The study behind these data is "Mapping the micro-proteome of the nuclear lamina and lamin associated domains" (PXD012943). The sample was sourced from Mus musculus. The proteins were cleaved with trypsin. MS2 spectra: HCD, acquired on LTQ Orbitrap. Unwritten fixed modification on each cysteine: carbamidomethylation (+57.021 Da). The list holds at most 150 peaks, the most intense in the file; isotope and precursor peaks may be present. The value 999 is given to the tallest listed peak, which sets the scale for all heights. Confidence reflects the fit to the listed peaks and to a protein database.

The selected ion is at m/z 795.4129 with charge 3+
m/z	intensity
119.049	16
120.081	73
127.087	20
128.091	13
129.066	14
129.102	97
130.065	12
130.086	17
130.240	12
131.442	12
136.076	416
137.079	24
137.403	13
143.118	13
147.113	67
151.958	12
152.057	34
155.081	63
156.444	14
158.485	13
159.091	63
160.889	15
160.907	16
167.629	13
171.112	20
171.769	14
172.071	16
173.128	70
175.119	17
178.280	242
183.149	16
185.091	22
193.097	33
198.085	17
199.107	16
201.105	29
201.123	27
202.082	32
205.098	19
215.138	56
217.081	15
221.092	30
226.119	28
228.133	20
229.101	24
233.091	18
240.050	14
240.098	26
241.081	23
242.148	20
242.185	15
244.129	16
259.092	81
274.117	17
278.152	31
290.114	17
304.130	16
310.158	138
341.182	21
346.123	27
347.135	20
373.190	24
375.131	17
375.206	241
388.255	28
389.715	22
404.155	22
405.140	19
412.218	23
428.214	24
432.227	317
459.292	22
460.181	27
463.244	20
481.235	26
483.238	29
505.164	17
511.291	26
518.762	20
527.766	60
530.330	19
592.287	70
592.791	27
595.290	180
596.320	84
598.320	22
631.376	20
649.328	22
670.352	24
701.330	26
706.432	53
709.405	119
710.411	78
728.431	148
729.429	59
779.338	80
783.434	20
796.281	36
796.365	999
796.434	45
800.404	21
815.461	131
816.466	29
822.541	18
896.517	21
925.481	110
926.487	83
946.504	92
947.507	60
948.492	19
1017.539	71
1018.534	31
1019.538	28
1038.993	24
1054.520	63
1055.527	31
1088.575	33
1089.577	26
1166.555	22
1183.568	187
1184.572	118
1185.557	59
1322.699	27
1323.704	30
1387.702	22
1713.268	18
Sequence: K(+226.08)GAILSEEELAAMSPTAAAVAK, 85%
Modifications: biotinylation on K1; Calculated monoisotopic mass: 2383.2127 Da; Mass error: +1.7 ppm; Bond coverage: 16 of 21; Protein match: Nucleoprotein TPR (Tpr, F6ZDS4); Organism: Mus musculus; Observed mass: 2383.217 Da
Fragment assignments: 129.102 y1-H2O, 130.086 y1-NH3, 147.113 y1, 201.123 y2-NH3, 226.119 int(TAA-H2O), 242.148 int(GAI), 244.129 int(TAA), 341.182 int(PTAA), 346.123 int(SEE), 388.255 y4, 389.715 b6-H2O(2+), 412.218 int(PTAAA), 459.292 y5, 463.244 b7(2+), 483.238 b3, 511.291 int(PTAAAV), 518.762 b8-H2O(2+), 527.766 b8(2+), 530.330 y6, 592.287 b9(2+), 592.791 b9(2+) 13C, 596.320 b4, 631.376 y7, 709.405 b5, 710.411 b5 13C, 728.431 y8, 729.429 y8 13C, 815.461 y9, 816.466 y9 13C, 925.481 b7, 926.487 b7 13C, 946.504 y10, 947.507 y10 13C, 1017.539 y11, 1018.534 y11 13C, 1019.538 y11 13C2, 1054.520 b8, 1055.527 b8 13C, 1088.575 y12, 1089.577 y12 13C, 1183.568 b9, 1184.572 b9 13C